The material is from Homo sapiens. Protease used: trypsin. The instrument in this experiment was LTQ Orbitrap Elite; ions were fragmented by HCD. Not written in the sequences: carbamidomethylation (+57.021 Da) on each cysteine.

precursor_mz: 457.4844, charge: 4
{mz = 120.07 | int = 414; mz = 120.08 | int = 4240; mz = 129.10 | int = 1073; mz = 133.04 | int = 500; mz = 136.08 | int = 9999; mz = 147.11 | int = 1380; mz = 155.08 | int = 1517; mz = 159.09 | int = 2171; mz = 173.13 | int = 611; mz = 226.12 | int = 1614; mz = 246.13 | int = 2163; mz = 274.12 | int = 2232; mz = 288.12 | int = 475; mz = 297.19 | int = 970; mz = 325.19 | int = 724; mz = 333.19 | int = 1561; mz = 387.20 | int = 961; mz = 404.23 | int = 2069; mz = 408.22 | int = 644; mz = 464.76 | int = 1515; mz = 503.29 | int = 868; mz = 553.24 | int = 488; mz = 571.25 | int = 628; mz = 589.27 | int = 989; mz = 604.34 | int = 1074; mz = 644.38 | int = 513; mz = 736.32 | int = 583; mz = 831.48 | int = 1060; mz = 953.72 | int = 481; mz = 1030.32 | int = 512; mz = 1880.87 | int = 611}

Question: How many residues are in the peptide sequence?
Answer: 16 residues.

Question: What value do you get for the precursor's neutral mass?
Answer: The value is 1825.908 Da, the product of (m/z − 1.00728) and 4.

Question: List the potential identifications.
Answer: {"CLISDFYPGAVTVAWK": "99%"}

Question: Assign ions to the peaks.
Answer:
* 120.08 = imm. F
* 129.10 = y_1-H2O
* 133.04 = a_1
* 136.08 = imm. Y
* 147.11 = y_1
* 155.08 = internal-PG
* 159.09 = imm. W
* 226.12 = internal-PGA
* 246.13 = a_2
* 274.12 = b_2
* 325.19 = internal-PGAV
* 333.19 = y_2
* 387.20 = b_3
* 404.23 = y_3
* 464.76 = y_9++
* 503.29 = y_4
* 571.25 = b_5-H2O
* 589.27 = b_5
* 604.34 = y_5
* 736.32 = b_6
* 831.48 = y_8

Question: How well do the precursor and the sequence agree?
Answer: Since the calculated m/z is 457.4841, the error works out to +0.7 ppm.

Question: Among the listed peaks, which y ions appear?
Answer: y1, y2, y3, y4, y5, y8 and y9.

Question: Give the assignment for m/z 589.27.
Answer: The signal at m/z 589.27 is annotated b_5: the first 5 residues (CLISD), charge 1+.

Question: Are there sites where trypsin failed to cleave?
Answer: None.